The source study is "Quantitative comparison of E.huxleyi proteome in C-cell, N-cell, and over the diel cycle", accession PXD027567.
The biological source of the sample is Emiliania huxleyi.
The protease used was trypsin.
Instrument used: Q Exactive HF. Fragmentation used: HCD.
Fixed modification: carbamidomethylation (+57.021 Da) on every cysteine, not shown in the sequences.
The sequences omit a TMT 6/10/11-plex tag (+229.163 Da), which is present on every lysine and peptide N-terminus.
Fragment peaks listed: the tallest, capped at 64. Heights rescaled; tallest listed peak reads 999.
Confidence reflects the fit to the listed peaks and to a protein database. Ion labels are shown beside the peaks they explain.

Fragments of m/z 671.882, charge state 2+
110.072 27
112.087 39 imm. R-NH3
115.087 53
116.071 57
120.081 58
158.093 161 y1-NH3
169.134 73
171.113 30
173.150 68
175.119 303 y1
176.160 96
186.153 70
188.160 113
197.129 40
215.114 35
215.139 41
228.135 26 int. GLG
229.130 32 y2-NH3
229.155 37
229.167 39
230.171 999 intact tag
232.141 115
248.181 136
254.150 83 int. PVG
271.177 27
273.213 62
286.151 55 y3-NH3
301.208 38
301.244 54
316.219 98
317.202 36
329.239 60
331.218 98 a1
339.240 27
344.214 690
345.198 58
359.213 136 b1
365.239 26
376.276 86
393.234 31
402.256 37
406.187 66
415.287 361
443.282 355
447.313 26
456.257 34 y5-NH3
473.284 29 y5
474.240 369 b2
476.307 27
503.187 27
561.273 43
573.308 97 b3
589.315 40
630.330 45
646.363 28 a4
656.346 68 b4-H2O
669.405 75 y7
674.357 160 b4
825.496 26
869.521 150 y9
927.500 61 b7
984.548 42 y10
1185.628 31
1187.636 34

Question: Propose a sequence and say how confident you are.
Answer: EDVTPVGLGAR
P(correct): 99%
Other possibilities: none

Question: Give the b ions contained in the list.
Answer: b1, b2, b3, b4 and b7.

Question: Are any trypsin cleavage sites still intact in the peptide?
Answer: Zero missed sites.